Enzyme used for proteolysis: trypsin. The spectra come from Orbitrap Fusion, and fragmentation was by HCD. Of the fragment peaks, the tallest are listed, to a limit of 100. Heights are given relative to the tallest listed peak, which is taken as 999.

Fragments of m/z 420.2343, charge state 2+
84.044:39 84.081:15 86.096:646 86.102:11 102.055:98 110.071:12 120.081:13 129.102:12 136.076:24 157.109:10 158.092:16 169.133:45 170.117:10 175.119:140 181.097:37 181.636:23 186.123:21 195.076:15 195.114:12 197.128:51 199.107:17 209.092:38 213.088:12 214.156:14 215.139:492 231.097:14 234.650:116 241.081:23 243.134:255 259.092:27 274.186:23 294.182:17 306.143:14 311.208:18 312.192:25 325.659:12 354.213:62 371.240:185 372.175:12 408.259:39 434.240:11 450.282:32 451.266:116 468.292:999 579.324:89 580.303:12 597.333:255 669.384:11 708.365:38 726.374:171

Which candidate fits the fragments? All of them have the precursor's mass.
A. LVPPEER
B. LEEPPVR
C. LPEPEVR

The answer is B. The counts of b and y ions that match are 2 for A, 9 for B and 3 for C.

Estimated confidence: very strong, 99%
Assigned peaks: {"175.119": "y1+", "274.186": "y2+", "371.240": "y3+", "468.292": "y4+", "234.650": "y4++", "597.333": "y5+", "726.374": "y6+", "243.134": "b2+", "372.175": "b3+", "157.109": "y1-H2O+", "158.092": "y1-NH3+", "354.213": "y3-NH3+", "450.282": "y4-H2O+", "451.266": "y4-NH3+", "579.324": "y5-H2O+", "580.303": "y5-NH3+", "708.365": "y6-H2O+", "215.139": "a2+", "169.133": "internal PV-CO", "195.114": "internal PP", "197.128": "internal PV", "231.097": "internal EE-CO", "241.081": "internal EE-H2O", "259.092": "internal EE", "294.182": "internal PPV", "84.044": "immonium E-H2O", "86.096": "immonium L/I", "102.055": "immonium E"}